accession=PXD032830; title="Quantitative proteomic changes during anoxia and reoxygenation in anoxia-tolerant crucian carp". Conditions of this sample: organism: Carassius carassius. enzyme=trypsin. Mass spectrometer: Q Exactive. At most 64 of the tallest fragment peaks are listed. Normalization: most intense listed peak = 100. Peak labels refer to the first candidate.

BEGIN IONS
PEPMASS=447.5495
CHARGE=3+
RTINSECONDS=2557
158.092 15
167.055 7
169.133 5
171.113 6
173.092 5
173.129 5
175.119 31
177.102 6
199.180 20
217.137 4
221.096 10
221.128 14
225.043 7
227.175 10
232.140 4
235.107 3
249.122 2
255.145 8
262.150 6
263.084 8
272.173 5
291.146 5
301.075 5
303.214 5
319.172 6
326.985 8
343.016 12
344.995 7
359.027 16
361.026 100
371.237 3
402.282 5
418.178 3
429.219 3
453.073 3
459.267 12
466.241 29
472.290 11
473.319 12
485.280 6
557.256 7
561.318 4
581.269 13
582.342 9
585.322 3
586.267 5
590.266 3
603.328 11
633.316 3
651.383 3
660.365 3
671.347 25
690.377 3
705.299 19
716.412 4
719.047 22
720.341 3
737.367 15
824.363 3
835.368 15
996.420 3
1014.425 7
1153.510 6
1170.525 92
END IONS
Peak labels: y1 = 175.119 | y2 = 232.140 | y3 = 319.172 | y4 = 466.241 | y5 = 581.269 | y6 = 737.367 | y10^2 = 557.256 | y11 = 1170.525 | b2 = 171.113 | y1-17 = 158.092 | y6-17 = 720.341 | y7-17 = 835.368 | y11-17 = 1153.510 | b7-18 = 586.267
Proposed sequence: GIGGGFDRDFSGR [almost certain, 99%]
Modifications: none | Elemental formula: C57H85N19O19 | Theoretical neutral mass: 1339.6269 Da | Mass error: -0.2 ppm | Explained intensity: 35% | Bonds covered: 8 of 12 | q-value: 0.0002 | Precursor neutral mass: 1339.627 Da | Residues the ladder does not order: G1-I2, G4-D7